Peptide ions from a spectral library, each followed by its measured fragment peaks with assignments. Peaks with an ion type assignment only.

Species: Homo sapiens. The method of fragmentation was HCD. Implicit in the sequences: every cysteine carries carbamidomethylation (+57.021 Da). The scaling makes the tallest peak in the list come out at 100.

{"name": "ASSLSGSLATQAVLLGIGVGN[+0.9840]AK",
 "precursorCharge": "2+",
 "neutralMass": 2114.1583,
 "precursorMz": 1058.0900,
 "mz_values": [129.103, 130.086, 147.112, 218.150, 228.098, 390.199, 489.266, 546.291, 572.268, 659.371, 685.358, 716.398, 829.477, 942.561, 1041.635, 1112.676, 1173.619, 1240.742, 1341.771, 1412.814],
 "intensity_values": [6, 5, 7, 38, 18, 40, 11, 88, 11, 15, 10, 100, 54, 48, 18, 37, 14, 33, 63, 43],
 "ion": ["y1-H2O", "y1-NH3", "y1", "y2", "b3-H2O", "y4", "y5", "y6", "b7-H2O", "y7", "b8-H2O", "y8", "y9", "y10", "y11", "y12", "b13", "y13", "y14", "y15"]}
Conf.: almost certain, 99%